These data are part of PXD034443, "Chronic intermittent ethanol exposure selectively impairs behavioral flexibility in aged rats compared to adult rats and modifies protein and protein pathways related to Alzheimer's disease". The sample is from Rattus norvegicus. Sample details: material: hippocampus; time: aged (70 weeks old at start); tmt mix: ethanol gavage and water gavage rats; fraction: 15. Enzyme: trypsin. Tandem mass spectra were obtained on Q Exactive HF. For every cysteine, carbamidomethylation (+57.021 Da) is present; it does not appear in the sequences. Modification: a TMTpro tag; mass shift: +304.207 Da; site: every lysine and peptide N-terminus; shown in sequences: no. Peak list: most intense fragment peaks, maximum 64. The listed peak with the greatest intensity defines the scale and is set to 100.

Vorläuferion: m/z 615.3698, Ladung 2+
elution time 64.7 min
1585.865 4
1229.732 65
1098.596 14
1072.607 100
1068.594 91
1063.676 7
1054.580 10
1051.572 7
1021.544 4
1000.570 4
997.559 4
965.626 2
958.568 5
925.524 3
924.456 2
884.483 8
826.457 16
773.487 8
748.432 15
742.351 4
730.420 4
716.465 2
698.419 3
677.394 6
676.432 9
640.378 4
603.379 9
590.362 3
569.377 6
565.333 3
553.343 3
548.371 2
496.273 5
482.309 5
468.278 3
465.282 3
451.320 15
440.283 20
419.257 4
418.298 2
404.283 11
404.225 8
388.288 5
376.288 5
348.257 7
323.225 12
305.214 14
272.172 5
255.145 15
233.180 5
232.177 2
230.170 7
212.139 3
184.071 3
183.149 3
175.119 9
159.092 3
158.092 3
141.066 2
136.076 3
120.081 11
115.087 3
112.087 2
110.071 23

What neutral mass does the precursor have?
The calculation (m/z − 1.00728) × 2 returns 1228.725 Da.

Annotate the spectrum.
175.119 y1
272.172 y2
482.309 y4
553.343 y5
640.378 y6
826.457 y7
404.283 b1
590.362 b2
677.394 b3
748.432 b4
958.568 b6
158.092 y1-NH3
255.145 y2-NH3
465.282 y4-NH3
730.420 b4-H2O
376.288 a1
1229.732 parent
112.087 imm R-NH3
159.092 imm W
305.214 intact tag

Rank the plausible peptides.
- VWSAPLPR	99%

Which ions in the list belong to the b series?
b1, b2, b3, b4 and b6.